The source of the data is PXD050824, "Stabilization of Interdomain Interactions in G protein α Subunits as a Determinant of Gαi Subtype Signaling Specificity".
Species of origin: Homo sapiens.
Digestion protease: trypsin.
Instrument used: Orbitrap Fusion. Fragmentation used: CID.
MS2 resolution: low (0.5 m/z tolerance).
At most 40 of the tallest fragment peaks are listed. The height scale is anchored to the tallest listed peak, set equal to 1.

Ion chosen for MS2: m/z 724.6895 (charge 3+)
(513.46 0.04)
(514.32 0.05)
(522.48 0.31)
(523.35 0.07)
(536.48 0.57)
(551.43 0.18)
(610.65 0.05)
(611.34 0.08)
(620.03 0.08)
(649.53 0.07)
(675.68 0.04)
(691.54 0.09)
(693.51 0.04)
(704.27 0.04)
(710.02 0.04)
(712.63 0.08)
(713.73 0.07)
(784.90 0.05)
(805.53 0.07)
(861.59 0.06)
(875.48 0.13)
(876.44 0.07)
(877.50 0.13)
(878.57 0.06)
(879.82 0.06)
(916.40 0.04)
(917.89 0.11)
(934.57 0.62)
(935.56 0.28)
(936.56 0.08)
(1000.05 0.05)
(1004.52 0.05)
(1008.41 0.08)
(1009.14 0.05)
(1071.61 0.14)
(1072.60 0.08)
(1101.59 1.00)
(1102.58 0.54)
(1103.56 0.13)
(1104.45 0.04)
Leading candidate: (+229.16)-IFSNWGHPEYTC(+57.02)LYR (confidence 99%)
Mods: a TMT 6/10/11-plex tag on the N-terminus and carbamidomethylation on C12
Precursor mass error: +0.2 ppm
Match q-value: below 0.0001
Species: Homo sapiens
Fragment assignments:
* 536.48 = b7++
* 551.43 = y8++
* 611.34 = y4
* 620.03 = y9++
* 649.53 = b9++
* 691.54 = b4
* 861.59 = b12++
* 875.48 = y6
* 876.44 = y6 isotope
* 877.50 = b5
* 878.57 = b5 isotope
* 917.89 = b13++
* 934.57 = b6
* 935.56 = b6 isotope
* 1004.52 = y7
* 1071.61 = b7
* 1072.60 = b7 isotope
* 1101.59 = y8
* 1102.58 = y8 isotope